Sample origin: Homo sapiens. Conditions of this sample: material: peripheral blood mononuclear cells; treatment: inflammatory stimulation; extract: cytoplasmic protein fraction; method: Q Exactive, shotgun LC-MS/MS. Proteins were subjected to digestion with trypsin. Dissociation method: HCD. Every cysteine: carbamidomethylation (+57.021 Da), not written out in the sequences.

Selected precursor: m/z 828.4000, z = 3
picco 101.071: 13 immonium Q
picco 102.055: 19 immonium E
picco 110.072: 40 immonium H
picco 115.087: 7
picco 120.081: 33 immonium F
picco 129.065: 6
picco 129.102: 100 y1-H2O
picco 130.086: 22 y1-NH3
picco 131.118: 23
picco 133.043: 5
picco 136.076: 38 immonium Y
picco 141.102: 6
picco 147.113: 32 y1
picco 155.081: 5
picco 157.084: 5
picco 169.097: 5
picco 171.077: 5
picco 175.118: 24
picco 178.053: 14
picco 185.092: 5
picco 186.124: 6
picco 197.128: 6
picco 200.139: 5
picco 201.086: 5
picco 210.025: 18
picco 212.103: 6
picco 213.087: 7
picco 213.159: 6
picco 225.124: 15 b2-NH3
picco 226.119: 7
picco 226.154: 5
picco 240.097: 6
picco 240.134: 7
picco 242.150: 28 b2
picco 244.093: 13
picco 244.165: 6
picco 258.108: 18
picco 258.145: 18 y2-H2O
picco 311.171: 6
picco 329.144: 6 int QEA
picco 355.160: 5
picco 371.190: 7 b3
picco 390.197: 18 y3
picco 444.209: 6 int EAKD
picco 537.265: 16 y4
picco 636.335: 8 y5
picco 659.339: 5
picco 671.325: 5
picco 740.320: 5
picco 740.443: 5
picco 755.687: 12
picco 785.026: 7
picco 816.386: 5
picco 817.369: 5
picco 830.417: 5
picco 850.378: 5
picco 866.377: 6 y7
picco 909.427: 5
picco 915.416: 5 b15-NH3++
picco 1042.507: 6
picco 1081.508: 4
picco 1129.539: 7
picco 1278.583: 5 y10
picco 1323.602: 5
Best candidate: IQEAKDVYKEHFQDDVFNEK with an M+1 precursor, very likely, 85%
Modifications: none
Formula: C111H164N28O37
Theoretical neutral mass: 2481.1812 Da
Intensity explained: 57%
Cleavages seen: 8 of 19
Protein: Nicotinamide phosphoribosyltransferase (NAMPT, P43490)
Position in protein: 80-99
Observed mass: 2482.178 Da (M+1 peak)
Stretches of unproven order: I1-Q2, A4-E10, H11-Q13, N18-E19